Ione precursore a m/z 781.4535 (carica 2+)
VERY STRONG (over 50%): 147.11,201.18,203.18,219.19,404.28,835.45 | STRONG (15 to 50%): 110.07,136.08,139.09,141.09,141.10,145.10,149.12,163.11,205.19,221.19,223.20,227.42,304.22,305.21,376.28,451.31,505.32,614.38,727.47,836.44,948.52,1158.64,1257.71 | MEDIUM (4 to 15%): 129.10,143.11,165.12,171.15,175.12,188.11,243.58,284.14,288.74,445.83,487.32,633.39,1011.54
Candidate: [iTRAQ8plex]-VTQSDLYK[iTRAQ8plex] (very high)
Chemical formula: C56[13C]14H116N16[15N]2O21; Monoisotopic mass: 1560.8973 Da; Precursor error: -3.1 ppm; Bonds covered: 6 of 7; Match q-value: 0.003; Measured neutral mass: 1560.892 Da
Annotated peaks:
136.08,imm(Y)
376.28,a1+
404.28,b1+
451.31,y1+
487.32,b2-H2O+
505.32,b2+
614.38,y2+
633.39,b3+
727.47,y3+
835.45,b5+
948.52,b6+
1158.64,y7+

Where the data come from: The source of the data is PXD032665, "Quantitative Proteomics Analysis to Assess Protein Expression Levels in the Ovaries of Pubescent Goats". The sample under study is from Capra hircus. The sample: strain: Anhui white goat; material: ovary; itraq mix: prepubertal and pubertal ovaries. Enzyme used for proteolysis: trypsin. The peptides were measured on Q Exactive HF.